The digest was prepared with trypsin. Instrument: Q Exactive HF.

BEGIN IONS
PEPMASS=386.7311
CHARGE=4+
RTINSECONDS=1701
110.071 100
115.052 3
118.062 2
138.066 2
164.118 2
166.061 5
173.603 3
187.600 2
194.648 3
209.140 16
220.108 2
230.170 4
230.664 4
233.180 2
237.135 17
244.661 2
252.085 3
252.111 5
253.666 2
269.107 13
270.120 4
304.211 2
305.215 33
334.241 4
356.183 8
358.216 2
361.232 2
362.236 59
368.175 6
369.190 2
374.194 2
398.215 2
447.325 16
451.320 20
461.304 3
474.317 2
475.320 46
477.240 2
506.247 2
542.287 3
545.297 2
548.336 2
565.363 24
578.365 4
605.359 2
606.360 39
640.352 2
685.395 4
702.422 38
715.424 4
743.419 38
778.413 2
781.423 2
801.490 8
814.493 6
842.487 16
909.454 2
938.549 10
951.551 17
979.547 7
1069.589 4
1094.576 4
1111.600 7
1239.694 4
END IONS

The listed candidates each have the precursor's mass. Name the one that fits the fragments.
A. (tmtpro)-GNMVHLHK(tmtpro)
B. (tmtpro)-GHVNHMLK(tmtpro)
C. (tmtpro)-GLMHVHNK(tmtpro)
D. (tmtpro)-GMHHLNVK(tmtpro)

(tmtpro)-GLMHVHNK(tmtpro), candidate C. Matched fragment ions of the b and y series: 2 for A, 2 for B, 12 for C and 2 for D.

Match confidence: 0.99
Ions assigned:
451.32 y(1) +K(tmtpro)
565.36 y(2) +N
702.42 y(3) +H
801.49 y(4) +V
938.55 y(5) +H
1069.59 y(6) +M
362.24 b(1) +(tmtpro)-G
475.32 b(2) +L
606.36 b(3) +M
743.42 b(4) +H
842.49 b(5) +V
979.55 b(6) +H
548.34 y(2)-NH3
685.40 y(3)-NH3
334.24 a(1)
447.33 a(2)
578.37 a(3)
715.42 a(4)
814.49 a(5)
951.55 a(6)
209.14 HV-CO internal
237.14 HV internal
252.11 HN internal
269.11 MH internal
368.18 MHV internal
374.19 HVH internal
110.07 imm. H
305.22 tag ion